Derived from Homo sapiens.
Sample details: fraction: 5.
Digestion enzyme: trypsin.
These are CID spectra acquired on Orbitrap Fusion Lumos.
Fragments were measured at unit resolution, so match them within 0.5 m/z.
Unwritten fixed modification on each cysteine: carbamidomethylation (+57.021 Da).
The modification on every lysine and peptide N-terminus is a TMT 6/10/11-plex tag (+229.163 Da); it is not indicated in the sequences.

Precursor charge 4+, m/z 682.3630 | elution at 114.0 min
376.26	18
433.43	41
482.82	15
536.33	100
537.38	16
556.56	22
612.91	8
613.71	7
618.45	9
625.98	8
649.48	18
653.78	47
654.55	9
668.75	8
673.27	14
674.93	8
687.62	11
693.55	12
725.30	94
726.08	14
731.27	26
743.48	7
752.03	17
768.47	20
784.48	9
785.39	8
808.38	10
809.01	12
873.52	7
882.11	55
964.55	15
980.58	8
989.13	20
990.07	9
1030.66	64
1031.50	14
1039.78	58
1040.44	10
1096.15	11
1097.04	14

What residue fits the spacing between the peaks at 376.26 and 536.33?
Delta = 160.07; match: cysteine (C) with carbamidomethylation (residue mass 160.03).

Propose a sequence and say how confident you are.
VLPNDPVFLEPHEEMTLCK, 0.99

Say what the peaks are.
y2 at 536.33, b16-18^2+ at 1030.66, b16^2+ at 1039.78, y12^2+ at 882.11, y14^3+ at 653.78, b6^2+ at 433.43, b5 at 768.47, b15^2+ at 989.13, y3 at 649.48, y1 at 376.26, y10^2+ at 752.03, y2 M+1 at 537.38, b7 at 964.55, b7^2+ at 482.82, y9^2+ at 687.62, b17^2+ at 1096.15, y11^2+ at 808.38, b9^2+ at 612.91

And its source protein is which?
Cyclin-H (CCNH, P51946), residues 40 to 58.

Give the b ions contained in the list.
b5, b6, b7, b9, b15, b16 and b17.

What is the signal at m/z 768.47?
m/z 768.47 = b5; the first 5 residues (VLPND), charge 1+.